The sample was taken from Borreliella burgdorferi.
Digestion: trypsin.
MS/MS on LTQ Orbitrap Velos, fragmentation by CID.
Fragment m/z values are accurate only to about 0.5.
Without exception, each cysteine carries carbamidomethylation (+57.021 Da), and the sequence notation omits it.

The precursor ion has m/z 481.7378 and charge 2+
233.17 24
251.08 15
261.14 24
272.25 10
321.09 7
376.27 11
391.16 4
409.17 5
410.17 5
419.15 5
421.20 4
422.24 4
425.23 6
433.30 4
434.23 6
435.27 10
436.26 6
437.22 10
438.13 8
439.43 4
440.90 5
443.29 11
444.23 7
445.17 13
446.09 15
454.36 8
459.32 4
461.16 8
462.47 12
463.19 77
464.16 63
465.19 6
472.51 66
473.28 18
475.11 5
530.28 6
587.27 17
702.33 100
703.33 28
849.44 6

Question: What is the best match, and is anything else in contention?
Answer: IFDGSGNPR
Probability correct: 99%

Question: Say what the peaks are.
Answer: y7 = 702.33 | p-H2O++ = 472.51 | y7 isotope = 703.33 | a2 = 233.17 | b2 = 261.14 | y6 = 587.27 | y4 = 443.29 | b3 = 376.27 | y2 = 272.25 | y5 = 530.28 | y8 = 849.44 | b4 = 433.30

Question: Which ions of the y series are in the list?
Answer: y2, y4, y5, y6, y7 and y8.

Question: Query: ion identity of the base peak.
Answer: The peak at m/z 702.33 is assigned to y7, which represents the last 7 residues (DGSGNPR), charge 1+.

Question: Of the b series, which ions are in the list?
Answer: b2, b3 and b4.